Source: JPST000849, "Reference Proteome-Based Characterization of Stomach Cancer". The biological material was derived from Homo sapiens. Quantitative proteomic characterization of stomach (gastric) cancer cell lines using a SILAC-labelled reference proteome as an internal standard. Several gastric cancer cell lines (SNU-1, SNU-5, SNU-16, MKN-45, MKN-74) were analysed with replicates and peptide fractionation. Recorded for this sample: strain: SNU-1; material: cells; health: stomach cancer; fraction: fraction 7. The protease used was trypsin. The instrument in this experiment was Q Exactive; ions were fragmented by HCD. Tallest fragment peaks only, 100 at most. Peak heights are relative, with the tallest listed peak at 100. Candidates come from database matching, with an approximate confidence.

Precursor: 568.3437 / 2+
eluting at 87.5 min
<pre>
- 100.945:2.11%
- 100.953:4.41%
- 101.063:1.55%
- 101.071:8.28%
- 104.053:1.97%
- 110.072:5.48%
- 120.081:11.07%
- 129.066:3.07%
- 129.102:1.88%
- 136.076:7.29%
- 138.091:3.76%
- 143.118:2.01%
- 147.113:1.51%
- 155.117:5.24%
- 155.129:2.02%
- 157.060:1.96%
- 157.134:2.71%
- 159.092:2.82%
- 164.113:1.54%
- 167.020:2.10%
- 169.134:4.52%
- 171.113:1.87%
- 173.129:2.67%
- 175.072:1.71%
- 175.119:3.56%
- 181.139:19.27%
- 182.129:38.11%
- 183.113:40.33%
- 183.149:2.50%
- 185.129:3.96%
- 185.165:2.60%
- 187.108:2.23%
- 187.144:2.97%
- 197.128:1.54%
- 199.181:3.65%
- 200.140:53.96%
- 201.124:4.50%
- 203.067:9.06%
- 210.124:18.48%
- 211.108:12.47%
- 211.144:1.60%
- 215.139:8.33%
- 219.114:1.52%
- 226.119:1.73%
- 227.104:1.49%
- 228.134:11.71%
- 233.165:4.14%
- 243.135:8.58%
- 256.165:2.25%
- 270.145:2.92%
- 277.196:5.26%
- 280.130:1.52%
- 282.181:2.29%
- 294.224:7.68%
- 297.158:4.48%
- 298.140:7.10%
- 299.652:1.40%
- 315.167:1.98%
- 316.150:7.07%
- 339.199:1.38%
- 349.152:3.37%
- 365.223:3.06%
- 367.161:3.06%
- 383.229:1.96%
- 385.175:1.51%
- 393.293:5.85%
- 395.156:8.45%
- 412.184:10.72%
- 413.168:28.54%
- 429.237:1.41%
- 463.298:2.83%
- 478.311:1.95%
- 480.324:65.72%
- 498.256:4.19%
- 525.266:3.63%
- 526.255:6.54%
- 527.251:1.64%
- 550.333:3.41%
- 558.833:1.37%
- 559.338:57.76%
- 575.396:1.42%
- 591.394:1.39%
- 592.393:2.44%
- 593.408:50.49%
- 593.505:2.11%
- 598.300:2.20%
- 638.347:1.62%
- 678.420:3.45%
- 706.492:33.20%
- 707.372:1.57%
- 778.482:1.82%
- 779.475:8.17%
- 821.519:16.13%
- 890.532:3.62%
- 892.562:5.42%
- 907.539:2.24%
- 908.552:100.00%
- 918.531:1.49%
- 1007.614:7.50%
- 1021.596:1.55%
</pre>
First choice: QVSDLISVLR(+6)
Probability: 0.99
Modifications: a heavy SILAC label on R10; Calculated monoisotopic mass: 1134.6704 Da; Explained intensity: 72%; Backbone bonds with an ion: 9 of 9; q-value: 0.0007; Species: Homo sapiens; Neutral mass: 1134.673 Da
Peak assignments: 101.071 is a1, 164.113 is y1-NH3, 173.129 is internal IS-CO, 175.072 is internal SD-CO, 181.139 is y1, 183.113 is internal IS-H2O, 187.108 is internal VS, 200.140 is a2, 201.124 is internal IS, 203.067 is internal SD, 210.124 is b2-H2O, 211.108 is b2-NH3, 228.134 is b2, 277.196 is y2-NH3, 294.224 is y2, 297.158 is b3-H2O, 298.140 is b3-NH3, 315.167 is b3, 316.150 is internal SDL, 393.293 is y3, 412.184 is b4-H2O, 413.168 is b4-NH3, 429.237 is internal SDLI, 463.298 is y4-NH3, 480.324 is y4, 525.266 is b5-H2O, 526.255 is b5-NH3, 559.338 is p-H2O²⁺, 575.396 is y5-H2O, 593.408 is y5, 638.347 is b6-H2O, 706.492 is y6, 821.519 is y7, 908.552 is y8, 1007.614 is y9